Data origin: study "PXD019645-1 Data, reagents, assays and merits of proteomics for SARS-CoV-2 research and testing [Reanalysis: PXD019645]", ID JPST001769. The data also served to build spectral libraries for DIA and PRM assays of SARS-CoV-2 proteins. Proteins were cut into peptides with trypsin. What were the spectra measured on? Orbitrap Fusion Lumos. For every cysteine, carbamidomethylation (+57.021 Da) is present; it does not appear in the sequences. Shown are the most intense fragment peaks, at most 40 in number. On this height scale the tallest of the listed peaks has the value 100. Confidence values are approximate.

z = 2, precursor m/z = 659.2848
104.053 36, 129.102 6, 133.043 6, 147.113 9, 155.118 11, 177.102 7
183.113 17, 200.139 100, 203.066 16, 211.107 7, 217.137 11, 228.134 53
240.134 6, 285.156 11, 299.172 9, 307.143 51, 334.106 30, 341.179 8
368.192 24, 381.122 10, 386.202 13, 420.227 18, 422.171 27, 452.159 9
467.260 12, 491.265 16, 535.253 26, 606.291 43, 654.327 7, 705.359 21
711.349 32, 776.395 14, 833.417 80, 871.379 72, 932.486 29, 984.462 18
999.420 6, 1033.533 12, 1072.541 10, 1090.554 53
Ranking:
- SDMICGYACLK (confident, 98%)
Theoretical neutral mass: 1316.5563 Da
Mass error: -1.0 ppm
Share of listed intensity explained: 30%
Residues whose order the peaks leave open: S1-D2, C9-L10
Fragment ions:
- M immonium, 104.053
- y1-H2O, 129.102
- C(cam) immonium, 133.043
- y1, 147.113
- b2, 203.066
- b3, 334.106
- CGY internal, 381.122
- y3, 420.227
- CGYA internal, 452.159
- y4, 491.265
- y5, 654.327
- y6, 711.349
- y7, 871.379
- y8, 984.462